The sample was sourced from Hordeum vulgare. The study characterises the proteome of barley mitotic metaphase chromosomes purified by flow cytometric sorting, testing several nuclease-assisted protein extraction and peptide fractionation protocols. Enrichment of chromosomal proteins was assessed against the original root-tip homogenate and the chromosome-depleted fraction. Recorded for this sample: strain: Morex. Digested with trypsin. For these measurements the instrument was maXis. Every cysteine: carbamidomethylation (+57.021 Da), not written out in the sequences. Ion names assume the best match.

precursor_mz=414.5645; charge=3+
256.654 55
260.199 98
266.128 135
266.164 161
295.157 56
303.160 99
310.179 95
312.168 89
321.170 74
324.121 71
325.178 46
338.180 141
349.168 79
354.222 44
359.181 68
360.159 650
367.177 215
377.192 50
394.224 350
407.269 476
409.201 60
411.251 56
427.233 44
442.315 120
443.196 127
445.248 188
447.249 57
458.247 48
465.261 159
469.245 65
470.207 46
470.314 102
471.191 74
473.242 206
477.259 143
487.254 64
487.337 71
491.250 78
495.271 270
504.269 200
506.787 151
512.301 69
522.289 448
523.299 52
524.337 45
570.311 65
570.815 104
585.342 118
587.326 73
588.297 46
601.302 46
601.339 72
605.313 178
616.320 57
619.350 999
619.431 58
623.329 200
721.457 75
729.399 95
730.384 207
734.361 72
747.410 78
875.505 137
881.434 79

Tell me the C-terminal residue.
K (lysine).

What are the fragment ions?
{"260.199": "y2 +LK", "407.269": "y3 +F", "619.350": "y5 +PD", "310.179": "y5++", "747.410": "y6 +Q", "875.505": "y7 +K", "506.787": "y8++ +H", "570.815": "y10++ +GA", "367.177": "b4", "495.271": "b5 +K", "623.329": "b6 +Q", "312.168": "b6++", "601.339": "y5-H2O", "729.399": "y6-H2O", "730.384": "y6-NH3", "349.168": "b4-H2O", "477.259": "b5-H2O", "303.160": "b6-H2O++", "409.201": "b8-H2O++", "266.128": "int(GAH)", "266.164": "int(HK)", "360.159": "int(PDF)", "394.224": "int(HKQ)", "465.261": "int(AHKQ)", "469.245": "int(KQPD)", "473.242": "int(PDFL)"}

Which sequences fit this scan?
* TGAHKQPDFLK: very strong, 99%

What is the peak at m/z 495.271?
The ion observed at m/z 495.271 is b5. It represents the first 5 residues (TGAHK), charge 1+.